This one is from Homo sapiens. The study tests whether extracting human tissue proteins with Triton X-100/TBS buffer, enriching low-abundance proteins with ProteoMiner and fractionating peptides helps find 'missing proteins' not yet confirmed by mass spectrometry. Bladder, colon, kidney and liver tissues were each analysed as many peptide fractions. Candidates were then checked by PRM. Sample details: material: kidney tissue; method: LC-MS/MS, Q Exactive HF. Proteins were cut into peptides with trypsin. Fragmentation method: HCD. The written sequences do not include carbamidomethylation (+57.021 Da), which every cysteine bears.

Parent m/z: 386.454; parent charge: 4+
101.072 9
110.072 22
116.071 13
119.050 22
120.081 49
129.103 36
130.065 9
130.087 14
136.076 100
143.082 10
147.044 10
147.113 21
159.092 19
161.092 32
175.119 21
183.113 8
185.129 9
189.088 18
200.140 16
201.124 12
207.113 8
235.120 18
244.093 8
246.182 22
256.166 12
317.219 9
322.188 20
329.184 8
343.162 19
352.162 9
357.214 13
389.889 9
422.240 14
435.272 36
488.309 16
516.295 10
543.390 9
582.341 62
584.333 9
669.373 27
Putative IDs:
#1 YDPHLDKWIEVK - high
Modified residues: none
Elemental formula: C73H107N17O20
Calculated monoisotopic mass: 1541.7878 Da
Explained intensity: 38%
Protein match: Kelch-like protein 8 (KLHL8, Q9P2G9)
Location: 480-491
Taxon: Homo sapiens
Neutral mass: 1541.787 Da
Order not fixed by the main ion series: Y1-D2, H4-W8, I9-E10
What each peak is:
101.072 9 none
110.072 22 imm H
116.071 13 none
119.050 22 none
120.081 49 none
129.103 36 y1-H2O
130.065 9 none
130.087 14 y1-NH3
136.076 100 imm Y
143.082 10 none
147.044 10 none
147.113 21 y1
159.092 19 imm W
161.092 32 none
175.119 21 none
183.113 8 none
185.129 9 none
189.088 18 none
200.140 16 none
201.124 12 none
207.113 8 none
235.120 18 none
244.093 8 none
246.182 22 y2
256.166 12 none
317.219 9 none
322.188 20 none
329.184 8 y5-NH3^2
343.162 19 none
352.162 9 none
357.214 13 y3-H2O
389.889 9 y9^3
422.240 14 y10^3
435.272 36 none
488.309 16 y4
516.295 10 none
543.390 9 none
582.341 62 none
584.333 9 y9^2
669.373 27 none